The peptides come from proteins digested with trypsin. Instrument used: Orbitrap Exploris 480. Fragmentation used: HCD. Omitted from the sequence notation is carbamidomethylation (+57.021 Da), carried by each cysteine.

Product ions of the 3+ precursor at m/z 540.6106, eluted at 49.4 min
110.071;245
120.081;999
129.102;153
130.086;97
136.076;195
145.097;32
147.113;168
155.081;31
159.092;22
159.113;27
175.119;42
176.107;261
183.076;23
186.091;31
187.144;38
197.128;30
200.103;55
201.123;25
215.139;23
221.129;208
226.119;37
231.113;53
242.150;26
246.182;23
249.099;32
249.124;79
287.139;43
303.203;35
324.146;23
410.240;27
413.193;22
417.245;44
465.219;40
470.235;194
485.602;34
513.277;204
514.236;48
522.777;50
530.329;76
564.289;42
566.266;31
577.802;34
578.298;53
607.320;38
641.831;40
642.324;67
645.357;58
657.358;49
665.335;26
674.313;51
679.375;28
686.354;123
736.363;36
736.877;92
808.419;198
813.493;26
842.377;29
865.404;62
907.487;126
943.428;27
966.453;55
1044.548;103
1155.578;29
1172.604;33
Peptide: FTAQQHVYDINGVK - very high
Formula: C73H110N20O22
Matched intensity: 66%
Residues the ladder does not order: A3-Q4
Peak labels: 110.071 = immonium H; 120.081 = immonium F; 129.102 = y1-H2O; 130.086 = y1-NH3; 136.076 = immonium Y; 147.113 = y1; 200.103 = int. AQ; 221.129 = a2; 231.113 = b2-H2O; 246.182 = y2; 249.124 = b2; 303.203 = y3; 417.245 = y4; 465.219 = int. AQQH; 522.777 = y9++; 530.329 = y5; 577.802 = y10-H2O++; 578.298 = y10-NH3++; 641.831 = y11-H2O++; 642.324 = y11-NH3++; 645.357 = y6; 686.354 = y12++; 736.877 = y13++; 808.419 = y7; 907.487 = y8; 1044.548 = y9; 1155.578 = y10-NH3; 1172.604 = y10